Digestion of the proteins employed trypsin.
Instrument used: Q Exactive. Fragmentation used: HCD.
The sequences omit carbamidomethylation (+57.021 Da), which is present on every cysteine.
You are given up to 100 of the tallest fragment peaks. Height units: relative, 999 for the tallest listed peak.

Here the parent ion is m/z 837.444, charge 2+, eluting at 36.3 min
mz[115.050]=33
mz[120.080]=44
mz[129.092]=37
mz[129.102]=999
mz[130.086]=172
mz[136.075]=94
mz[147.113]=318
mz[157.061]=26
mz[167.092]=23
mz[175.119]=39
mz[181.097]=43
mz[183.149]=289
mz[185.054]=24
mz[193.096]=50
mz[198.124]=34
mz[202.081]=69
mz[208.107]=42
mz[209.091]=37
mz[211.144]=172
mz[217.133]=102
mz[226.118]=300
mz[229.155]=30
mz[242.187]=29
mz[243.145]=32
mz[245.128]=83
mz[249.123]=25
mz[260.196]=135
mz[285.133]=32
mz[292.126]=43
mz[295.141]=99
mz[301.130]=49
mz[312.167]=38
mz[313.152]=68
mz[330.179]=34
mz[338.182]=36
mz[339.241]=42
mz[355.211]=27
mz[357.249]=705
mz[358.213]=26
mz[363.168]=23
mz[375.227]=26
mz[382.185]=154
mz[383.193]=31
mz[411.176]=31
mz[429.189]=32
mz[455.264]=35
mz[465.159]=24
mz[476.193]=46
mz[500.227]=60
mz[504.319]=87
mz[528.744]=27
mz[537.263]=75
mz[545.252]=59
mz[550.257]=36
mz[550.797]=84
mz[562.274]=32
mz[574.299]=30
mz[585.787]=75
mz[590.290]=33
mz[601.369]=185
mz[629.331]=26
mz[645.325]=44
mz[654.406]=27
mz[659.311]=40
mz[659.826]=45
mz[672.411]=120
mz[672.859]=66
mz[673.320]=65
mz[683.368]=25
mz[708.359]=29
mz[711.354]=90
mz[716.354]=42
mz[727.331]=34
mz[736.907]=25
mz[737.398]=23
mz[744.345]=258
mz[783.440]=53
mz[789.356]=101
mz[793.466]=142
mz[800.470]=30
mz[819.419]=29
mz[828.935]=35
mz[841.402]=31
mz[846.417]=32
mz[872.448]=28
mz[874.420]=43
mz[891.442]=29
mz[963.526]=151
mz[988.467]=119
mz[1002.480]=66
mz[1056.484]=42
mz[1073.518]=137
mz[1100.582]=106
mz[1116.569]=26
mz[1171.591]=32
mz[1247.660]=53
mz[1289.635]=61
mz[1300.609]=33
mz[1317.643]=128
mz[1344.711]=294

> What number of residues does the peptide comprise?
Residues: 14.

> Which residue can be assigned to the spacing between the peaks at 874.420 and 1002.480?
The residue matching the gap of 128.060 is glutamine (Q), residue mass 128.059.

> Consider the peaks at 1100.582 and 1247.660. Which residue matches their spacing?
With a residue mass of 147.068, phenylalanine (F) matches the gap of 147.078.

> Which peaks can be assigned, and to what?
147.113 y1 +K
260.196 y2 +L
357.249 y3 +P
504.319 y4 +F
601.369 y5 +P
672.411 y6 +A
800.470 y7 +Q
963.526 y8 +Y
1100.582 y9 +H
550.797 y9++
1247.660 y10 +F
1344.711 y11 +P
672.859 y11++
736.907 y12++ +K
202.081 b2 +SN
330.179 b3 +K
574.299 b5 +PF
711.354 b6 +H
874.420 b7 +Y
1002.480 b8 +Q
1073.518 b9 +A
537.263 b9++
585.787 b10++ +P
1317.643 b11 +F
659.311 b11++
129.102 y1-H2O
130.086 y1-NH3
242.187 y2-H2O
339.241 y3-H2O
783.440 y7-NH3
185.054 b2-NH3
312.167 b3-H2O
313.152 b3-NH3
1056.484 b9-NH3
528.744 b9-NH3++
1300.609 b11-NH3
1289.635 a11
828.935 precursor-NH3++
183.149 internal PL-CO
211.144 internal PL
217.133 internal PF-CO
243.145 internal NK
245.128 internal PF
285.133 internal FH
301.130 internal HY
358.213 internal FPL
363.168 internal YQA
382.185 internal PFH
429.189 internal HYQ
455.264 internal PFPL
500.227 internal HYQA
545.252 internal PFHY
744.345 internal PFHYQA
120.080 immonium F
136.075 immonium Y

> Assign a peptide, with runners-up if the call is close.
- SNKPFHYQAPFPLK: 99%

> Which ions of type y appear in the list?
y1, y2, y3, y4, y5, y6, y7, y8, y9, y10, y11 and y12.

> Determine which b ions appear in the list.
b2, b3, b5, b6, b7, b8, b9, b10 and b11.

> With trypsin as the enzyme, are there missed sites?
There are none.